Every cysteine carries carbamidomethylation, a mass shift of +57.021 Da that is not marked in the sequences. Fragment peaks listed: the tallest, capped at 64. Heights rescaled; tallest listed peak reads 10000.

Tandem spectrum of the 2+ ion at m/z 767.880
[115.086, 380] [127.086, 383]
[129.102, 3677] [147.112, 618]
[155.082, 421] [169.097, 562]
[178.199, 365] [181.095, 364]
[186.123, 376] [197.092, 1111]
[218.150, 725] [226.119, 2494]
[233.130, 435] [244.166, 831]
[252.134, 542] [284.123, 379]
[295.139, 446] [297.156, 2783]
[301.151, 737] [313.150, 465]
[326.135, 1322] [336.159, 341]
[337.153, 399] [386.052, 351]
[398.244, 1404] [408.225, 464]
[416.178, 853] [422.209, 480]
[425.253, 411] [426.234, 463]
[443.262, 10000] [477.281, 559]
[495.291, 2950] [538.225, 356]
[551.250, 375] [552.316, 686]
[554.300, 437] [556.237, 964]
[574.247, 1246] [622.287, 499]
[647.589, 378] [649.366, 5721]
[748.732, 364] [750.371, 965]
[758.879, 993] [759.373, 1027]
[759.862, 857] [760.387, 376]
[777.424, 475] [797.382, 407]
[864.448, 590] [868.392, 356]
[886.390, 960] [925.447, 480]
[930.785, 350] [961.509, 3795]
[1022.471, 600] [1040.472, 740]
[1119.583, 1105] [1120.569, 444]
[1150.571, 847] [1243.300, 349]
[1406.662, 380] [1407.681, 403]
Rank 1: KGDDGTPSQPGPPGPK
Est. probability: 0.99
Next best: none in contention
Mods: none; Molecular formula: C65H103N19O24; Precursor neutral mass: 1533.745 Da; Residues the ladder does not order: G5-T6, P13-G14
Assignments: internal PG-CO = 127.086; y1-H2O = 129.102; y1 = 147.112; internal PG = 155.082; b2-NH3 = 169.097; b2 = 186.123; internal QP = 226.119; y2 = 244.166; internal PGP = 252.134; b3-NH3 = 284.123; internal PSQ-H2O = 295.139; b3 = 301.151; internal PSQ = 313.150; y4 = 398.244; b4 = 416.178; y5 = 495.291; y6 = 552.316; b6-H2O = 556.237; b6 = 574.247; y7 = 649.366; p-H2O²⁺ = 758.879; p-NH3²⁺ = 759.373; y8 = 777.424; y9 = 864.448; b9-H2O = 868.392; b9 = 886.390; y10 = 961.509; b11 = 1040.472; y12 = 1119.583; y15 = 1406.662

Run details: Recorded for this sample: run type: standard. Fragmentation type: HCD. Origin: chemical peptide synthesis.